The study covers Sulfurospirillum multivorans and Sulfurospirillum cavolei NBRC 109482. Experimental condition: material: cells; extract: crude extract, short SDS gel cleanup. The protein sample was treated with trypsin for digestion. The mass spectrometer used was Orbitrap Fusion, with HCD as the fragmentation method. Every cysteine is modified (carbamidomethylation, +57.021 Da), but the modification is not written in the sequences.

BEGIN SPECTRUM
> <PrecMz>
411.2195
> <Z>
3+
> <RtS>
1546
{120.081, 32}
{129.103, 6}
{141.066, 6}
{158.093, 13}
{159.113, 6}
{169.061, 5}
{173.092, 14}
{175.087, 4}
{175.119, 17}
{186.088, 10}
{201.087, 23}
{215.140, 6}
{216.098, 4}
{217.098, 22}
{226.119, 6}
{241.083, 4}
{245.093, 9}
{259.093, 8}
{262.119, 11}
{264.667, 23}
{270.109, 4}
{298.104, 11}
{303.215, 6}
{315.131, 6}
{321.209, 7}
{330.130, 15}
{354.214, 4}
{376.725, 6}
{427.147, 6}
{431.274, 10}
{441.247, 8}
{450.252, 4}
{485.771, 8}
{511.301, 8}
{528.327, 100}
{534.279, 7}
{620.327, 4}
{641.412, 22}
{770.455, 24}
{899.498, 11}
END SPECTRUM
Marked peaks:
y1	175.119
y2	303.215
y3	431.274
y4	528.327
y4++	264.667
y5	641.412
y5++	321.209
y6	770.455
y7	899.498
y7++	450.252
y8++	485.771
b2	262.119
y1-NH3	158.093
y4-NH3	511.301
y6-H2O++	376.725
y7-H2O++	441.247
y9-NH3++	534.279
b2-NH3	245.093
int. AE-CO	173.092
int. NA	186.088
int. AE	201.087
int. PQ	226.119
int. EE-H2O	241.083
int. EE	259.093
int. NAE	315.131
int. AEE	330.130
int. PQK	354.214
imm F	120.081
Match: FNAEELPQKR
Confidence: 99%
PTMs: none; Error: +0.8 ppm; Share of listed intensity explained: 83%; Bond coverage: 8 of 9; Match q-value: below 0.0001